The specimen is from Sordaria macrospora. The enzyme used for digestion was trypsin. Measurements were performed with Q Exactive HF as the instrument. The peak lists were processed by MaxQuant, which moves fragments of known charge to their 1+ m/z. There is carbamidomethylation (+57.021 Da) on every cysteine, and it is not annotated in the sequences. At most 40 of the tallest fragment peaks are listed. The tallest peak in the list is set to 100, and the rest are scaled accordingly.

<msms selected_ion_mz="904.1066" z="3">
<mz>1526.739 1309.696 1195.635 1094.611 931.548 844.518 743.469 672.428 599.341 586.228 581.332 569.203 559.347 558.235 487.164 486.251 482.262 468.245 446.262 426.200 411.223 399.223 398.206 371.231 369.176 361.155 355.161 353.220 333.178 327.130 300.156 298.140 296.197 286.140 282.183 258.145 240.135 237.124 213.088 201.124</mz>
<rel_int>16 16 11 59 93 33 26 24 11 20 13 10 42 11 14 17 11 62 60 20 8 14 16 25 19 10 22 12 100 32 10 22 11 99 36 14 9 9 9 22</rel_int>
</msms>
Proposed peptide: VADLSICPDNVGCNTYSTALLIGEK (high)
Mods: only the fixed ones
Error: -0.4 ppm
Matched intensity: 79%
Protein: Glucose-methanol-choline oxidoreductase N-terminal domain-containing protein (SMACR_06860, A0A8S8Z9Q7)
Residues: 607-631
Protein's organism: Sordaria macrospora
Residues whose order the peaks leave open: V1-D3, C7-V11, G12-C13, N14-T15, G23-K25
Fragment annotation: 333.178 [y3]; 446.262 [y4]; 559.347 [y5]; 672.428 [y6]; 743.469 [y7]; 844.518 [y8]; 931.548 [y9]; 1094.611 [y10]; 1309.696 [y12]; 1526.739 [y14]; 286.140 [b3]; 399.223 [b4]; 486.251 [b5]; 599.341 [b6]; 468.245 [b5-H2O]; 581.332 [b6-H2O]; 258.145 [a3]; 371.231 [a4]; 201.124 [LS internal]; 213.088 [PD internal]; 300.156 [ADL internal]; 327.130 [PDN internal]; 361.155 [SIC internal]; 426.200 [PDNV internal]; 487.164 [CPDN internal]